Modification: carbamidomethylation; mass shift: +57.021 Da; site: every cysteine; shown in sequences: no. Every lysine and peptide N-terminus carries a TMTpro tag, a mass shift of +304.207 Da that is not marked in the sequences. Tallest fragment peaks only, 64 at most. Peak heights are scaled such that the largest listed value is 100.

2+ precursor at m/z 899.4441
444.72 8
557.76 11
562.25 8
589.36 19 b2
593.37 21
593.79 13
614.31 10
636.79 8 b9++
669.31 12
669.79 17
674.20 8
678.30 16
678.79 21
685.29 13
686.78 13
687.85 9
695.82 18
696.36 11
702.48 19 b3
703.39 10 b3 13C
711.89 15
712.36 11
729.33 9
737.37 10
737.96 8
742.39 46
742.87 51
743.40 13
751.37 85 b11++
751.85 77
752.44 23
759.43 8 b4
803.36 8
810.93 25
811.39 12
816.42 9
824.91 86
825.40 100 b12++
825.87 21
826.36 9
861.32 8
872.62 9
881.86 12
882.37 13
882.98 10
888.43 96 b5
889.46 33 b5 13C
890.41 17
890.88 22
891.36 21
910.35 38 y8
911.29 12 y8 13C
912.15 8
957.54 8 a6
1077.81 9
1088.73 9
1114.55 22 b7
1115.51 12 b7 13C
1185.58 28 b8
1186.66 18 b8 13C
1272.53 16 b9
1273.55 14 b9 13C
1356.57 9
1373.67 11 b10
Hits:
1. FHLGEPEASTQFM (99%)
Modified residues: only the fixed ones; Elemental formula: C75[13C]7H121N17[15N]2O24S; Theoretical neutral mass: 1796.8728 Da; Precursor error: +0.5 ppm; Explained intensity: 41%; Neutral mass: 1796.874 Da; Specificity: one end was not made by the enzyme; Residues the ladder does not order: F1-H2, P6-E7

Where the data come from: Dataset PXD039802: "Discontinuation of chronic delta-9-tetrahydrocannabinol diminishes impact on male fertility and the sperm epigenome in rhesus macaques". Material from Macaca mulatta was analysed. The sample: run type: fraction series; material: seminal fluid; mixed conditions: pre-THC, moderate THC, heavy THC and post-discontinuation samples plus pooled reference. Digestion protease: trypsin. Data were collected on Orbitrap Fusion. Fragment tolerance: 0.5 m/z.